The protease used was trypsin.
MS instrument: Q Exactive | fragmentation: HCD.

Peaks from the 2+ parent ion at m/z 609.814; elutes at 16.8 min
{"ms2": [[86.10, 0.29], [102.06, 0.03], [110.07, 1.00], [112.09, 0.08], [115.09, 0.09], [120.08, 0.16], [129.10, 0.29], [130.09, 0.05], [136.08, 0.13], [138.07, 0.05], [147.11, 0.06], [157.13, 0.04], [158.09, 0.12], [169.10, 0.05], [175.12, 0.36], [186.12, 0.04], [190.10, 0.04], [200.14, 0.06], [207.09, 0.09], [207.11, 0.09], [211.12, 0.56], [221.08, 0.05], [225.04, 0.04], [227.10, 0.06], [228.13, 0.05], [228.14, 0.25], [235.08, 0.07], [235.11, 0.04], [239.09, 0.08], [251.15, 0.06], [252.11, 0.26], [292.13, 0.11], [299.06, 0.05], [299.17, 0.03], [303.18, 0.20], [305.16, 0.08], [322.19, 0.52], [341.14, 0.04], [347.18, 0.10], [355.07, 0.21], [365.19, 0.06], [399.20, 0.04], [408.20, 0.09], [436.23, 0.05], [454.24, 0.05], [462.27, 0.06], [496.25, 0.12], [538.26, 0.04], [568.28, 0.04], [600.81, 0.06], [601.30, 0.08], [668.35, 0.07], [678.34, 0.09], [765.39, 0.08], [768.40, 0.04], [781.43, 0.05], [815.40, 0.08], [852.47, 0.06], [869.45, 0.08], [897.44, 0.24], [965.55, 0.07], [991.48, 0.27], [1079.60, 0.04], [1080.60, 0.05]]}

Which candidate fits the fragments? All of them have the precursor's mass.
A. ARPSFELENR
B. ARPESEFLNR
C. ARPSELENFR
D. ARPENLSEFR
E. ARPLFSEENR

Answer: D
Counting the matched b and y ions gives 4 for A, 6 for B, 7 for C, 11 for D and 4 for E.

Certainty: 0.99
What each peak is:
211.12 b2-NH3
322.19 y2
175.12 y1
86.10 imm L/I
991.48 y8
228.14 b2
897.44 b8
120.08 imm F
496.25 y8^2
158.09 y1-NH3
112.09 imm R-NH3
305.16 y2-NH3
765.39 y6
869.45 a8
601.30 prec-NH3^2
200.14 int. NL-CO
600.81 prec-H2O^2
227.10 int. PE
228.13 int. NL
454.24 b4
436.23 b4-H2O
568.28 b5
768.40 b7
538.26 y4
341.14 int. PEN
102.06 imm E
Apparently also in the isolation window: HNLALHLDGAR (2+), giving b2 252.11, y3 303.18, b3 365.19, y6 668.35, y7 781.43, y8 852.47, y9 965.55, y10 1079.60